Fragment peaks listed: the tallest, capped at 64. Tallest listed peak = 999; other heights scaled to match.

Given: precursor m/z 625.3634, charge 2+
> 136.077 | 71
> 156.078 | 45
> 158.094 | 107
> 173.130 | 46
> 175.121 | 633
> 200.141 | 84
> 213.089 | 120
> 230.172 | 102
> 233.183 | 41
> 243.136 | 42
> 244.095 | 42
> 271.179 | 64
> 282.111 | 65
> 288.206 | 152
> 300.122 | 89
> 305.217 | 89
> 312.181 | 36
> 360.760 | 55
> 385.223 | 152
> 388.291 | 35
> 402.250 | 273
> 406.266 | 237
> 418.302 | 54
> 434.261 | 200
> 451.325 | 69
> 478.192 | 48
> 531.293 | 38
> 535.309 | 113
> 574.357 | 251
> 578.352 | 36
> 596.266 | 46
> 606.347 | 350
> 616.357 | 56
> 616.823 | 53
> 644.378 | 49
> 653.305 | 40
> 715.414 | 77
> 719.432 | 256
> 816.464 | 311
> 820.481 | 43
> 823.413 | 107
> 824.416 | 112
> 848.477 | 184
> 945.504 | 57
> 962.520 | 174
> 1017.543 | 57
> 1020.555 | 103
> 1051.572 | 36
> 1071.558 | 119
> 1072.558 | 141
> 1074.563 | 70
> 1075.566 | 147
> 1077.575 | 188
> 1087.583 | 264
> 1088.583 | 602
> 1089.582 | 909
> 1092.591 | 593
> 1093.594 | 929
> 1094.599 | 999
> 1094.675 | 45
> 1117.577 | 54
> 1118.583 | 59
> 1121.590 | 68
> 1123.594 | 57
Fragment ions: 175.121 = y1 | 288.206 = y2 | 402.250 = y3 | 531.293 = y4 | 644.378 = y5 | 715.414 = y6 | 816.464 = y7 | 434.261 = b1 | 535.309 = b2 | 606.347 = b3 | 719.432 = b4 | 848.477 = b5 | 962.520 = b6 | 158.094 = y1-NH3 | 271.179 = y2-NH3 | 385.223 = y3-NH3 | 406.266 = a1 | 578.352 = a3 | 820.481 = a5 | 616.357 = prec-H2O++ | 305.217 = intact tag
First choice: (+304.21)-ETALENIR (confident)
Elemental formula: C47[13C]7H93N13[15N]2O18; Mass error: +9.9 ppm; Matched intensity: 33%; Bonds covered: 7 of 7; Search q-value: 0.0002; Protein: Sestrin 1 (Sesn1, E9PXR3); Protein's organism: Mus musculus; Precursor neutral mass: 1248.712 Da; Residues whose order the peaks leave open: none

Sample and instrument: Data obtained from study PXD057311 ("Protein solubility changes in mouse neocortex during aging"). Sample: Mus musculus. Proteolysis was carried out with trypsin. The peptide ions were fragmented by HCD; the mass spectrometer was Orbitrap Exploris 480.